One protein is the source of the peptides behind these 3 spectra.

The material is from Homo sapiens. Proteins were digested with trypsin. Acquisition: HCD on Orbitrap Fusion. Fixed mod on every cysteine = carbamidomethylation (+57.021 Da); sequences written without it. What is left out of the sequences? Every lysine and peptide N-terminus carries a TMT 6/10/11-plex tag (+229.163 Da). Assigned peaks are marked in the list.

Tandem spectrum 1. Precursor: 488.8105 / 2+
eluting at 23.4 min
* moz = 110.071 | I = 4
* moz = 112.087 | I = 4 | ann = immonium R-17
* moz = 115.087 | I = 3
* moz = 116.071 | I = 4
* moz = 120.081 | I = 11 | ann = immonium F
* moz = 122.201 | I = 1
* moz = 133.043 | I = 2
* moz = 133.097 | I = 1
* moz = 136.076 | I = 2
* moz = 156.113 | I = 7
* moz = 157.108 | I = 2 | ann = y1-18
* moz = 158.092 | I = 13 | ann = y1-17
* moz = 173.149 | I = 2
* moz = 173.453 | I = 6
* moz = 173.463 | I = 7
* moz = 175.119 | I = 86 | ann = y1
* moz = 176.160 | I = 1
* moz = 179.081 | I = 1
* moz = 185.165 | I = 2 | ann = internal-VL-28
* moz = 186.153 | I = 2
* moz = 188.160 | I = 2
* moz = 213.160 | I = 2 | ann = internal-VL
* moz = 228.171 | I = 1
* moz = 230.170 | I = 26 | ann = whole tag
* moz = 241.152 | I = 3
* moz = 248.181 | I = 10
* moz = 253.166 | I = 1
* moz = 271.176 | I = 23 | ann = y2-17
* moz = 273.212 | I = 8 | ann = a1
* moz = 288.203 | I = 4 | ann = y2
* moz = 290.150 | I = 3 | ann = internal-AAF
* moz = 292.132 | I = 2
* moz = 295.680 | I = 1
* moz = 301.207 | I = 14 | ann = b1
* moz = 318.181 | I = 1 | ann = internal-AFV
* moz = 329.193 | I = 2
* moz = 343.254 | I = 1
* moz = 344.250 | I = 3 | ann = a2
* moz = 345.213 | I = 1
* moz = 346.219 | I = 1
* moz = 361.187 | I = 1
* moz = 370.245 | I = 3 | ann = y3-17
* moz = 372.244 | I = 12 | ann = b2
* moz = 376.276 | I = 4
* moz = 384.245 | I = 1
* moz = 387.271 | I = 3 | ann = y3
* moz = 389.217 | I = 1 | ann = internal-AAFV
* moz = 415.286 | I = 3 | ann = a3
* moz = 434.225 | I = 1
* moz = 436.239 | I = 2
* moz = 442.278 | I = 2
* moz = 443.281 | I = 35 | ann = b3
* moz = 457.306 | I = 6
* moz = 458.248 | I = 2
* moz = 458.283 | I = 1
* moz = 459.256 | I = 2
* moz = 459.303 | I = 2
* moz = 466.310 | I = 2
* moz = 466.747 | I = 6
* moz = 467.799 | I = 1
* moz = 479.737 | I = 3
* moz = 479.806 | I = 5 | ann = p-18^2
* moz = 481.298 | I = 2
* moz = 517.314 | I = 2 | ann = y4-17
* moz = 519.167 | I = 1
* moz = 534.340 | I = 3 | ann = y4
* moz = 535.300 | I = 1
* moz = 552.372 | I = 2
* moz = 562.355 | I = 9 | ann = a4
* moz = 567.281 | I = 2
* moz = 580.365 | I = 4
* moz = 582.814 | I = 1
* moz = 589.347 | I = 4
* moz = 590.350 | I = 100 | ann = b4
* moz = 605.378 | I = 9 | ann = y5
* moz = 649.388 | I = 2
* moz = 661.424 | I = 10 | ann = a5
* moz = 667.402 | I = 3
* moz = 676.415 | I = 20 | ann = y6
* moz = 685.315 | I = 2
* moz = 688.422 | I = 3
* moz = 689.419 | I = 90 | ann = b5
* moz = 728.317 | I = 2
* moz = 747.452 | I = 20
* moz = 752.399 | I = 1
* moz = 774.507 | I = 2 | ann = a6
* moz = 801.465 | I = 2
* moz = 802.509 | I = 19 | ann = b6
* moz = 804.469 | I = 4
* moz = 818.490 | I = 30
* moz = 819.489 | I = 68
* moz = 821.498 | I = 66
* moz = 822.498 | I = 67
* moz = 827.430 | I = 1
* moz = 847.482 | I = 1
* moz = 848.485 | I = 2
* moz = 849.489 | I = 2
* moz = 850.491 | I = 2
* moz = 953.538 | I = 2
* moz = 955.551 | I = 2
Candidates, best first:
- AAAFVLR [very high]

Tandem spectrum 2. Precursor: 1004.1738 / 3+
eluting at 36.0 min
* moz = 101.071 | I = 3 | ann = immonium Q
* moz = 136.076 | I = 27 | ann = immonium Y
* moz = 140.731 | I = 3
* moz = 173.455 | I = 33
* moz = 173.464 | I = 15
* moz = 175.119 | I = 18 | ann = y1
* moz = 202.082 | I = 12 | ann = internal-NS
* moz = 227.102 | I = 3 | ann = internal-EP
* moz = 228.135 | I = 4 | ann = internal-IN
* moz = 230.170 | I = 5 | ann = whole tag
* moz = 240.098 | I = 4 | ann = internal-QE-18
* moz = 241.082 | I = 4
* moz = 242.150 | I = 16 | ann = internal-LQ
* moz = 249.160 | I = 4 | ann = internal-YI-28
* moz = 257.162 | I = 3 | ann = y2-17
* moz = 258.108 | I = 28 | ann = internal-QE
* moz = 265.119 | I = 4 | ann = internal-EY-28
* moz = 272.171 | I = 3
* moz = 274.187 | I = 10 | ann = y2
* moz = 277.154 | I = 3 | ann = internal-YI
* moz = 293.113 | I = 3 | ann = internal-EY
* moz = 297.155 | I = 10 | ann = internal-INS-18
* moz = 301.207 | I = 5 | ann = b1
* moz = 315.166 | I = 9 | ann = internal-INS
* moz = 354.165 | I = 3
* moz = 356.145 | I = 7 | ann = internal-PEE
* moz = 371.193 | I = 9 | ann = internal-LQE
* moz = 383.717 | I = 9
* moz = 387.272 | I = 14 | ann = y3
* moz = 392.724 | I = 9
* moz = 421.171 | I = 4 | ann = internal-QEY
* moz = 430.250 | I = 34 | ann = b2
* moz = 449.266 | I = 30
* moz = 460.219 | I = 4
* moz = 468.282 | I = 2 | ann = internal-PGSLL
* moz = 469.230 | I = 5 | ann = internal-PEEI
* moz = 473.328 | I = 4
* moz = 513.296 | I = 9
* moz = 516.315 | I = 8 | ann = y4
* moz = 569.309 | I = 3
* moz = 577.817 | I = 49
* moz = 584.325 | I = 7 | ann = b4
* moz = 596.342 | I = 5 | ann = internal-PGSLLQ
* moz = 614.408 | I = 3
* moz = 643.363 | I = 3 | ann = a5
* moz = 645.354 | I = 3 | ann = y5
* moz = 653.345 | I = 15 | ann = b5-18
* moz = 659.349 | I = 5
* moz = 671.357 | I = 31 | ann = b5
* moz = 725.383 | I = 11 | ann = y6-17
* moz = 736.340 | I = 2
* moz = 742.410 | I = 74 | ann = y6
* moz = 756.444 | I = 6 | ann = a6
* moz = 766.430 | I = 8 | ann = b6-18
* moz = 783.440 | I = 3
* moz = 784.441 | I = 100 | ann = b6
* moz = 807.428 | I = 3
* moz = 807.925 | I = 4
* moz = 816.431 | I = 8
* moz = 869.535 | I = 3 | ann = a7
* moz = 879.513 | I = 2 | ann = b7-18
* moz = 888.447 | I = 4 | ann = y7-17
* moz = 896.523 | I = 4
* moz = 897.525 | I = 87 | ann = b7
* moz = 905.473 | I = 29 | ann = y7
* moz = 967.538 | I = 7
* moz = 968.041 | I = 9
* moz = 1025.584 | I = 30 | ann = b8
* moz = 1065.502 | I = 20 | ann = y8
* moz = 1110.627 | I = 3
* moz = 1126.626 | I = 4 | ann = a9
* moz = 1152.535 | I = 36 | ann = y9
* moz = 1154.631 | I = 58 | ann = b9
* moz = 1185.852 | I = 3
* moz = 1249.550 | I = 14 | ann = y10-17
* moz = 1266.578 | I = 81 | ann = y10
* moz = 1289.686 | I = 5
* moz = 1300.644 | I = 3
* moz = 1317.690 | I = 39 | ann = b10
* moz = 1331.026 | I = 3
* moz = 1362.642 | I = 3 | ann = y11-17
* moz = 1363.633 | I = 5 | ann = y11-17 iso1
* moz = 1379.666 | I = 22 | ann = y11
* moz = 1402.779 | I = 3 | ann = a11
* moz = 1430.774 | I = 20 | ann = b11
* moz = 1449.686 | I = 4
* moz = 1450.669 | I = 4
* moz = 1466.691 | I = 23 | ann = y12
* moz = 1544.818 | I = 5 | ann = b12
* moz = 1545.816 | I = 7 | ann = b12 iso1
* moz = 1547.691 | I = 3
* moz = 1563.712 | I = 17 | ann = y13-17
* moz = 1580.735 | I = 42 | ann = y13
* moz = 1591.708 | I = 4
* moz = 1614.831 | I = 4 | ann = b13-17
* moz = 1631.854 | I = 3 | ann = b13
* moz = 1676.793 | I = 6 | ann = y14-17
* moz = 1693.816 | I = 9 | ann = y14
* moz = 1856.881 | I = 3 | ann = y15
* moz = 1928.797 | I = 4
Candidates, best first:
- AEPGSLLQEYINSINSCYPEEIVR [very high]

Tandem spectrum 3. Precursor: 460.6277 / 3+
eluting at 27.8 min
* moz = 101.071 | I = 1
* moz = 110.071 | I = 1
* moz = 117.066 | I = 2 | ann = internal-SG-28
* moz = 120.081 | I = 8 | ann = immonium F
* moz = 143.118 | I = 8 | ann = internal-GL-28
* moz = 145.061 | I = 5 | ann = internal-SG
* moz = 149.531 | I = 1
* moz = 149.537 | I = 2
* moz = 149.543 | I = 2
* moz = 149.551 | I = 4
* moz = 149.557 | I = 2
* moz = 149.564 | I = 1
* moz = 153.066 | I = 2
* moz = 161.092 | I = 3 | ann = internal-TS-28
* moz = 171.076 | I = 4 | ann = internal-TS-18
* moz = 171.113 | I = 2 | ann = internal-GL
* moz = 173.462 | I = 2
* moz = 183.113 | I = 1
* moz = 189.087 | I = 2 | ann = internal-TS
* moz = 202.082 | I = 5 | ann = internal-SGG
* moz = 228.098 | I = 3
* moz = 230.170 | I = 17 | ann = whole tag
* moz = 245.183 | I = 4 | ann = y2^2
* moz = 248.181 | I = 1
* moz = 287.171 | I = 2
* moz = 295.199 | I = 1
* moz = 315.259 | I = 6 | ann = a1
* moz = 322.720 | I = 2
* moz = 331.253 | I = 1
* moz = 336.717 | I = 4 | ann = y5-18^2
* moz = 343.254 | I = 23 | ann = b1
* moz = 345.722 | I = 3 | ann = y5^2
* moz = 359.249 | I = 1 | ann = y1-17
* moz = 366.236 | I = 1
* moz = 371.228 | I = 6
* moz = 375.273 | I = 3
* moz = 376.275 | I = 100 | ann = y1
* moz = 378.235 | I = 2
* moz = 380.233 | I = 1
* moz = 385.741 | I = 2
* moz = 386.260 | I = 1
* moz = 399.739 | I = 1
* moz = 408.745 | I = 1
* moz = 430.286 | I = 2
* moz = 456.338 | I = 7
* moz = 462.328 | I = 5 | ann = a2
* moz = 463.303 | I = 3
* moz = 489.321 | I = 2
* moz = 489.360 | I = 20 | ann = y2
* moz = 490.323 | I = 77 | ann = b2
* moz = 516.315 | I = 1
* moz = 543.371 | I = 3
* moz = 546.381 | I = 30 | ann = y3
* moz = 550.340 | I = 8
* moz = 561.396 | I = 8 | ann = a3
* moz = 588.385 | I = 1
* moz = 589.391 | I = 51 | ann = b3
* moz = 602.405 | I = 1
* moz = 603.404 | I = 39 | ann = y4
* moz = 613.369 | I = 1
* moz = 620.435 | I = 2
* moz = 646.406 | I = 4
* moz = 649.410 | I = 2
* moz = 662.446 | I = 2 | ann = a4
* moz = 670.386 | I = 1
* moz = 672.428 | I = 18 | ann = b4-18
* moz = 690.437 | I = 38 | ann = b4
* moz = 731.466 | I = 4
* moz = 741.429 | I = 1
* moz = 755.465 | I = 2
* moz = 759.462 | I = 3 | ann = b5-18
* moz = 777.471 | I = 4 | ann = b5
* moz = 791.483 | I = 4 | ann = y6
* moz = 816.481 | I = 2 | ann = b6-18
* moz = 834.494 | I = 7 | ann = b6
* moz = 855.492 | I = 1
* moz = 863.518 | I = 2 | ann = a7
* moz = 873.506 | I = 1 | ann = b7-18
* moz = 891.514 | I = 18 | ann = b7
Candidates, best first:
- LFVTSGGLK [very high]

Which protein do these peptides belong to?
Sperm-associated antigen 6 (SPAG6, O75602).

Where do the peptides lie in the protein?
AAAFVLR (102-108), LFVTSGGLK (449-457), AEPGSLLQEYINSINSCYPEEIVR (464-487).

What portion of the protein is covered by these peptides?
40 of 509 residues, which is 8%.